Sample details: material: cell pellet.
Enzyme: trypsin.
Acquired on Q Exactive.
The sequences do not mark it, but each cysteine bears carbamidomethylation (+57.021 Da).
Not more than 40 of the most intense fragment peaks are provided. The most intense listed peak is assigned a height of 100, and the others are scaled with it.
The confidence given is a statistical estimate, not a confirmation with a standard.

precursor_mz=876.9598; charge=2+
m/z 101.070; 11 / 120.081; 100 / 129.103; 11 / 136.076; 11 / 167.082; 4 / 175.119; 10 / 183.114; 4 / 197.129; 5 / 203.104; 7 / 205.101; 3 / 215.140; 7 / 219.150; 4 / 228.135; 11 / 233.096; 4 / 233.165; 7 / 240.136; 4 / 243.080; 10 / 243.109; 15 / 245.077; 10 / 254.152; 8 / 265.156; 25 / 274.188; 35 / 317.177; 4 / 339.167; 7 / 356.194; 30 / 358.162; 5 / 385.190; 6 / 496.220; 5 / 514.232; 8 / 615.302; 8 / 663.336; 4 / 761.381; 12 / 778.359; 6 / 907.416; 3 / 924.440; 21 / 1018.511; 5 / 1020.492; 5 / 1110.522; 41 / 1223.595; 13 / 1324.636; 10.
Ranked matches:
  INQLYEKEIDELFV	strong
PTMs: none | Monoisotopic mass: 1751.8982 Da | Error: +3.9 ppm | Matched intensity: 48% | Bond coverage: 4 of 13 | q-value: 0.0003 | Observed mass: 1751.905 Da | Order not shown by the fragments: I1-N2, L4-E6, K7-L12, F13-V14
Peak labels: 101.070 is imm. Q, 120.081 is imm. F, 136.076 is imm. Y, 228.135 is b2, 243.109 is internal NQ, 245.077 is internal DE, 265.156 is y2, 339.167 is b3-NH3, 356.194 is b3, 358.162 is internal EID, 761.381 is b6